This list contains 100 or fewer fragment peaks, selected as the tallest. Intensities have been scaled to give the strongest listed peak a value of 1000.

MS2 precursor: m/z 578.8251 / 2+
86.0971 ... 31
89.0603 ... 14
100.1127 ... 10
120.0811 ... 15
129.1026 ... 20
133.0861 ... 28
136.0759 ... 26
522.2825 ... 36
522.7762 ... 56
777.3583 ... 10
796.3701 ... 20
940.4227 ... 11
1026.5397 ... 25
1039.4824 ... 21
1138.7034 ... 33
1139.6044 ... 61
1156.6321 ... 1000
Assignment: REERQNIVL
P(correct): 60%
Neutral mass: 1155.636 Da
Interpreted peaks:
mz,ion
86.10,Imm-L/I
796.37,b6-NH3+

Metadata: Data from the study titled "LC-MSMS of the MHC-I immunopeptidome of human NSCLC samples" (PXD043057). The sample analysed here came from Homo sapiens. Sample details: material: lung tumor tissue; clinical group: non-small cell lung carcinoma; extract: MHC class I immunoprecipitation (W6/32), eluted peptides. Take into account that no protease digestion was applied to these peptides. Analysis was carried out on orbitrap.